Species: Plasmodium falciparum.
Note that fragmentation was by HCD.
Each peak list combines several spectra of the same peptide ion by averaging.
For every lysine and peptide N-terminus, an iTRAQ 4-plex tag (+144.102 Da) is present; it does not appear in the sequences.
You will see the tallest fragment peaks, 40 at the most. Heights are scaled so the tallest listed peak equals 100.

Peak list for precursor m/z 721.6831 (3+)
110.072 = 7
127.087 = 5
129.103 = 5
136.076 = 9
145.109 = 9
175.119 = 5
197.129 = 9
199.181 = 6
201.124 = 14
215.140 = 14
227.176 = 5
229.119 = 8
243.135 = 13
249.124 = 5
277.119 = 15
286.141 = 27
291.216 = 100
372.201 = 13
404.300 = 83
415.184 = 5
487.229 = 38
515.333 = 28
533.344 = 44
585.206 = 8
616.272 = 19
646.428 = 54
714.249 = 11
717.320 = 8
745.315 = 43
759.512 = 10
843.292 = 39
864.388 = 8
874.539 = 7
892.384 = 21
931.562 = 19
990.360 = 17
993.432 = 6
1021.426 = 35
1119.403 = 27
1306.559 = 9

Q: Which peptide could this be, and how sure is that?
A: TGS(+79.97)DEEFEIGDILEIK (good); else T(+79.97)GSDEEFEIGDILEIK (speculative)
Localization is not certain.

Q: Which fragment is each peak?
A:
mz,ion
145.109,cleaved tag
199.181,internal-IL-CO
201.124,internal-DI-CO
215.140,internal-EI-CO
227.176,internal-IL
229.119,internal-DI
243.135,internal-EI
249.124,internal-EF-CO
277.119,internal-EF
286.141,internal-IGD
291.216,y1
372.201,b3-H3PO4
404.300,y2
415.184,internal-EIGD
487.229,b4-H3PO4
515.333,y3-H2O
533.344,y3
585.206,b4
616.272,b5-H3PO4
646.428,y4
714.249,b5
745.315,b6-H3PO4
759.512,y5
843.292,b6
874.539,y6
892.384,b7-H3PO4
931.562,y7
990.360,b7
1021.426,b8-H3PO4
1119.403,b8
1306.559,b11-H3PO4